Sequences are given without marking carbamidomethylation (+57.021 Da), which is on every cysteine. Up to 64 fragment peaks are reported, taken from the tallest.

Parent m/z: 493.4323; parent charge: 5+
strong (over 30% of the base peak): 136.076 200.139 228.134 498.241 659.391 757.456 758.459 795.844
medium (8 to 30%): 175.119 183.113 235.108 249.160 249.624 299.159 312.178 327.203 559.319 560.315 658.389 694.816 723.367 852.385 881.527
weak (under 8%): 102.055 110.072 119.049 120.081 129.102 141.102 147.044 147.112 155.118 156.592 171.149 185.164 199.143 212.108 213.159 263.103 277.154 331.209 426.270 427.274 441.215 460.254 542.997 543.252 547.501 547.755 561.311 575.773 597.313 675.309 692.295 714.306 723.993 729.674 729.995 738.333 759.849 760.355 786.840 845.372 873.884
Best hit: YIYNREEYVRYDSDVGEHR
Reliability: 90%
Competing matches: -
Modified residues: none; Chemical formula: C108H155N31O36; Share of listed intensity explained: 25%; Bonds covered: 6 of 18; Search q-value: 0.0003; Stretches of unproven order: Y1-I2, N4-D14, G16-E17
Fragment ions: 175.119: y1 +R | 312.178: y2 +H | 156.592: y2 2+ | 498.241: y4 +GE | 249.624: y4 2+ | 597.313: y5 +V | 299.159: y5 2+ | 675.309: y16 3+ | 277.154: b2 +YI | 212.108: y3-H2O 2+ | 249.160: a2 | 102.055: imm(E) | 110.072: imm(H) | 136.076: imm(Y)

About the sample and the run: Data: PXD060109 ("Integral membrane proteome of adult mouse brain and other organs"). Organism of origin: Mus musculus. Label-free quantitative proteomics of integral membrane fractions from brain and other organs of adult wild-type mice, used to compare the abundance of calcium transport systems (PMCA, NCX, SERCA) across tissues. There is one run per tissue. The sample: genotype: wild type; material: intestine; extract: integral membrane fraction (carbonate-extracted); time: adult. For digestion, trypsin was used.